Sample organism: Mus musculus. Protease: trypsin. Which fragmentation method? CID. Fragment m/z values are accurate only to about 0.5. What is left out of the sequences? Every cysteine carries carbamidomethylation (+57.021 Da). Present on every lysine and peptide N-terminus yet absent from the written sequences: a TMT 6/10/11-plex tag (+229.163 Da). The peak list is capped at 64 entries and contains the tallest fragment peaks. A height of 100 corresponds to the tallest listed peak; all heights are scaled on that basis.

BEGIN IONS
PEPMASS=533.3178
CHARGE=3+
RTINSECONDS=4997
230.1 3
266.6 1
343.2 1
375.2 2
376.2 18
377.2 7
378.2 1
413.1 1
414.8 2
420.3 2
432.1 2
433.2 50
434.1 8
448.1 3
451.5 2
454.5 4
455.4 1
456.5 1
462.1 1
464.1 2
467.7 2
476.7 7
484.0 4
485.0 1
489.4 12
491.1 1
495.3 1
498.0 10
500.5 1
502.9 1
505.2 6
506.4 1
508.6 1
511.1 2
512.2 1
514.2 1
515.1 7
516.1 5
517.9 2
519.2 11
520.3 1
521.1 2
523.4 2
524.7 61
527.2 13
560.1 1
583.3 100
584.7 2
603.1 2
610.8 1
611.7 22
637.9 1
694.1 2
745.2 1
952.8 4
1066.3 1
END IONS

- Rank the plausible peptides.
  LLSMAYSAVGK
Est. probability: 99%

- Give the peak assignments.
  376.2 y1+
433.2 y2+
434.1 y2+ M+1
489.4 b7-H2O++
498.0 b7++
519.2 y8-H2O++
524.7 b8-H2O++
527.2 parent-H2O+++
583.3 b9++
611.7 b10++